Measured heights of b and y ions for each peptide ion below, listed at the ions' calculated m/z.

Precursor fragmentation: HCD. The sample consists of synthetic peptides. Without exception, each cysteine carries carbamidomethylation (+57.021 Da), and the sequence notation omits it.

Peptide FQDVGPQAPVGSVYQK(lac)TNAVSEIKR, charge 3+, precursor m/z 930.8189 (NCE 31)
MZ:175.12, rel_int:57.37, assignment:y1
MZ:276.13, rel_int:90.04, assignment:b2
MZ:303.21, rel_int:17.50, assignment:y2
MZ:391.16, rel_int:100.00, assignment:b3
MZ:416.30, rel_int:10.02, assignment:y3
MZ:458.76, rel_int:3.69, assignment:y8^2
MZ:490.23, rel_int:12.94, assignment:b4
MZ:545.34, rel_int:3.80, assignment:y4
MZ:547.25, rel_int:8.93, assignment:b5
MZ:609.35, rel_int:2.93, assignment:y10^2
MZ:632.37, rel_int:25.15, assignment:y5
MZ:731.44, rel_int:14.70, assignment:y6
MZ:754.91, rel_int:14.95, assignment:y12^2
MZ:772.36, rel_int:14.81, assignment:b7
MZ:802.48, rel_int:11.25, assignment:y7
MZ:804.44, rel_int:1.59, assignment:y13^2
MZ:843.40, rel_int:21.79, assignment:b8
MZ:847.96, rel_int:6.50, assignment:y14^2
MZ:876.47, rel_int:13.85, assignment:y15^2
MZ:916.52, rel_int:8.12, assignment:y8
MZ:926.00, rel_int:3.99, assignment:y16^2
MZ:940.45, rel_int:3.86, assignment:b9
MZ:974.53, rel_int:62.70, assignment:y17^2
MZ:1010.05, rel_int:46.80, assignment:y18^2
MZ:1017.57, rel_int:29.25, assignment:y9
MZ:1074.08, rel_int:3.18, assignment:y19^2
MZ:1122.60, rel_int:49.49, assignment:y20^2
MZ:1123.56, rel_int:2.84, assignment:b21^2
MZ:1151.11, rel_int:39.28, assignment:y21^2
MZ:1200.65, rel_int:11.71, assignment:y22^2
MZ:1217.68, rel_int:22.09, assignment:y10
MZ:1258.16, rel_int:13.32, assignment:y23^2
MZ:1282.64, rel_int:1.94, assignment:b13
MZ:1345.74, rel_int:33.84, assignment:y11
MZ:1508.81, rel_int:18.24, assignment:y12
MZ:1607.88, rel_int:7.36, assignment:y13
MZ:1751.93, rel_int:2.60, assignment:y15
MZ:1948.05, rel_int:12.55, assignment:y17

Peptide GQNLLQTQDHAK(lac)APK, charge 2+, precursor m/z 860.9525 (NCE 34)
MZ:147.11, rel_int:22.34, assignment:y1
MZ:186.09, rel_int:68.31, assignment:b2
MZ:244.17, rel_int:97.46, assignment:y2
MZ:300.13, rel_int:100.00, assignment:b3
MZ:315.20, rel_int:32.98, assignment:y3
MZ:413.21, rel_int:45.00, assignment:b4
MZ:515.32, rel_int:14.42, assignment:y4
MZ:526.30, rel_int:14.18, assignment:b5
MZ:586.36, rel_int:24.19, assignment:y5
MZ:723.41, rel_int:25.49, assignment:y6
MZ:838.44, rel_int:22.83, assignment:y7
MZ:966.50, rel_int:19.32, assignment:y8
MZ:1067.55, rel_int:63.87, assignment:y9
MZ:1195.61, rel_int:45.39, assignment:y10
MZ:1308.69, rel_int:42.07, assignment:y11
MZ:1477.74, rel_int:12.12, assignment:b13

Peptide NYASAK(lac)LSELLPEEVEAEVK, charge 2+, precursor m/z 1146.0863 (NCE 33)
MZ:147.11, rel_int:15.53, assignment:y1
MZ:278.11, rel_int:35.69, assignment:b2
MZ:349.15, rel_int:33.13, assignment:b3
MZ:436.18, rel_int:7.35, assignment:b4
MZ:446.26, rel_int:17.48, assignment:y4
MZ:575.29, rel_int:6.74, assignment:b10^2
MZ:575.30, rel_int:6.74, assignment:y5
MZ:674.37, rel_int:10.28, assignment:y6
MZ:707.34, rel_int:15.28, assignment:b6
MZ:803.41, rel_int:13.62, assignment:y7
MZ:820.42, rel_int:17.88, assignment:b7
MZ:1029.51, rel_int:100.00, assignment:y9
MZ:1142.59, rel_int:26.98, assignment:y10
MZ:1255.68, rel_int:15.12, assignment:y11
MZ:1384.72, rel_int:9.42, assignment:y12
MZ:1471.75, rel_int:40.53, assignment:y13
MZ:1584.84, rel_int:10.78, assignment:y14
MZ:1784.95, rel_int:8.65, assignment:y15

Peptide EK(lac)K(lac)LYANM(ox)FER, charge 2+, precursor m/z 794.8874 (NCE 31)
MZ:175.12, rel_int:100.00, assignment:y1
MZ:304.16, rel_int:38.09, assignment:y2
MZ:330.17, rel_int:55.66, assignment:b2
MZ:530.28, rel_int:50.34, assignment:b3
MZ:569.78, rel_int:4.62, assignment:b8^2
MZ:598.27, rel_int:39.28, assignment:y4
MZ:643.31, rel_int:7.91, assignment:b9^2
MZ:643.37, rel_int:7.52, assignment:b4
MZ:712.31, rel_int:37.40, assignment:y5
MZ:783.35, rel_int:25.66, assignment:y6
MZ:806.43, rel_int:3.39, assignment:b5
MZ:877.47, rel_int:5.49, assignment:b6
MZ:946.41, rel_int:78.27, assignment:y7
MZ:991.51, rel_int:1.29, assignment:b7
MZ:1059.49, rel_int:48.78, assignment:y8
MZ:1259.61, rel_int:36.91, assignment:y9
MZ:1285.61, rel_int:6.97, assignment:b9

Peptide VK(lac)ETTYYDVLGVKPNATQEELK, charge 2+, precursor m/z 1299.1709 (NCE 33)
MZ:147.11, rel_int:8.25, assignment:y1
MZ:260.20, rel_int:9.61, assignment:y2
MZ:300.19, rel_int:55.71, assignment:b2
MZ:389.24, rel_int:4.80, assignment:y3
MZ:429.23, rel_int:42.16, assignment:b3
MZ:518.28, rel_int:8.21, assignment:y4
MZ:530.28, rel_int:10.19, assignment:b4
MZ:631.33, rel_int:6.26, assignment:b5
MZ:646.34, rel_int:7.95, assignment:y5
MZ:747.39, rel_int:8.64, assignment:y6
MZ:763.43, rel_int:3.12, assignment:y14^2
MZ:794.39, rel_int:6.86, assignment:b6
MZ:818.43, rel_int:9.64, assignment:y7
MZ:902.48, rel_int:4.65, assignment:y16^2
MZ:932.47, rel_int:3.69, assignment:y8
MZ:1029.52, rel_int:100.00, assignment:y9
MZ:1034.53, rel_int:3.27, assignment:y18^2
MZ:1072.48, rel_int:10.10, assignment:b8
MZ:1085.06, rel_int:3.51, assignment:y19^2
MZ:1149.58, rel_int:3.75, assignment:y20^2
MZ:1157.62, rel_int:49.49, assignment:y10
MZ:1171.55, rel_int:4.97, assignment:b9
MZ:1256.68, rel_int:16.65, assignment:y11
MZ:1284.64, rel_int:3.36, assignment:b10
MZ:1313.71, rel_int:50.73, assignment:y12
MZ:1426.79, rel_int:26.95, assignment:y13
MZ:1525.86, rel_int:15.38, assignment:y14
MZ:1640.89, rel_int:13.29, assignment:y15
MZ:1803.95, rel_int:12.87, assignment:y16
MZ:1967.01, rel_int:5.92, assignment:y17

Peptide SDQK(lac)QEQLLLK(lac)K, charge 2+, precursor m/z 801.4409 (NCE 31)
MZ:147.11, rel_int:54.93, assignment:y1
MZ:203.07, rel_int:18.90, assignment:b2
MZ:331.12, rel_int:28.30, assignment:b3
MZ:347.23, rel_int:100.00, assignment:y2
MZ:460.31, rel_int:57.37, assignment:y3
MZ:472.29, rel_int:1.19, assignment:y7^2
MZ:515.25, rel_int:1.63, assignment:b8^2
MZ:531.24, rel_int:32.25, assignment:b4
MZ:536.32, rel_int:0.97, assignment:y8^2
MZ:571.79, rel_int:0.30, assignment:b9^2
MZ:573.40, rel_int:34.50, assignment:y4
MZ:636.38, rel_int:3.94, assignment:y9^2
MZ:659.30, rel_int:6.27, assignment:b5
MZ:686.48, rel_int:17.92, assignment:y5
MZ:788.34, rel_int:6.84, assignment:b6
MZ:814.54, rel_int:13.35, assignment:y6
MZ:916.40, rel_int:4.99, assignment:b7
MZ:943.58, rel_int:45.65, assignment:y7
MZ:1029.48, rel_int:5.54, assignment:b8
MZ:1071.64, rel_int:44.12, assignment:y8
MZ:1142.57, rel_int:2.86, assignment:b9
MZ:1255.65, rel_int:1.55, assignment:b10
MZ:1271.76, rel_int:13.68, assignment:y9
MZ:1399.82, rel_int:1.75, assignment:y10
MZ:1455.77, rel_int:0.17, assignment:b11

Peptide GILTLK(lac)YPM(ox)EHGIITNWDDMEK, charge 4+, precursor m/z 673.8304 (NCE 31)
MZ:147.11, rel_int:100.00, assignment:y1
MZ:171.11, rel_int:18.40, assignment:b2
MZ:276.16, rel_int:21.13, assignment:y2
MZ:385.24, rel_int:11.27, assignment:b4
MZ:407.20, rel_int:37.16, assignment:y3
MZ:412.17, rel_int:5.38, assignment:y6^2
MZ:469.19, rel_int:13.31, assignment:y7^2
MZ:519.71, rel_int:13.61, assignment:y8^2
MZ:522.22, rel_int:48.97, assignment:y4
MZ:611.27, rel_int:1.17, assignment:y15^3
MZ:617.82, rel_int:3.62, assignment:b10^2
MZ:632.80, rel_int:1.27, assignment:y10^2
MZ:637.25, rel_int:39.31, assignment:y5
MZ:724.37, rel_int:9.05, assignment:b18^3
MZ:762.71, rel_int:1.10, assignment:b19^3
MZ:823.33, rel_int:70.85, assignment:y6
MZ:841.40, rel_int:23.33, assignment:y20^3
MZ:849.40, rel_int:5.82, assignment:b21^3
MZ:878.47, rel_int:9.68, assignment:b15^2
MZ:916.40, rel_int:40.06, assignment:y15^2
MZ:935.49, rel_int:7.95, assignment:b16^2
MZ:937.37, rel_int:44.97, assignment:y7
MZ:1038.42, rel_int:97.71, assignment:y8